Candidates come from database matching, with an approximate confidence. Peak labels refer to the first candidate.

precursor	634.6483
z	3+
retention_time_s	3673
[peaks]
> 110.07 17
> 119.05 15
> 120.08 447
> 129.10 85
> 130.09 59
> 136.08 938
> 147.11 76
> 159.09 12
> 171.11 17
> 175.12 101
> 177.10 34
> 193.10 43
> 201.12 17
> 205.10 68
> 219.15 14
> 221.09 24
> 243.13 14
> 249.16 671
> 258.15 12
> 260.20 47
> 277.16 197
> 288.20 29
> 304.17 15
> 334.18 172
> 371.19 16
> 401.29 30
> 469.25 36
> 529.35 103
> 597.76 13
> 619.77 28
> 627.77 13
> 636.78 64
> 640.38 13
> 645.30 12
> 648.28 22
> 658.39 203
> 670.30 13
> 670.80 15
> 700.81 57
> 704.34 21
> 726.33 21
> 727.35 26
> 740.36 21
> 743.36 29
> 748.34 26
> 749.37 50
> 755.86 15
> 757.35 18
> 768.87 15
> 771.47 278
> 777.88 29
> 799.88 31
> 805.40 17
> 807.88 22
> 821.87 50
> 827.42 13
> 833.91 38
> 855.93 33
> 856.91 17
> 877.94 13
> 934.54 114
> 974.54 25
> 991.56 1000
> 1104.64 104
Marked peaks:
| m/z | ion |
|---|---|
| 147.11 | y1 +K |
| 260.20 | y2 +I |
| 749.37 | y13^2 |
| 877.94 | y16^2 +GVT |
| 205.10 | b2 +FG |
| 304.17 | b3 +V |
| 129.10 | y1-18 |
| 130.09 | y1-17 |
| 740.36 | y13-18^2 |
| 177.10 | a2 |
| 120.08 | F immonium |
Call: FGVTPTFLANADQLEIK with a calcium ion in place of two protons (+37.947 Da) (unlocalised)
Confidence: 0.40
Measured neutral mass: 1900.923 Da

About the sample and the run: Digestion was done with trypsin. Fragmentation used: HCD.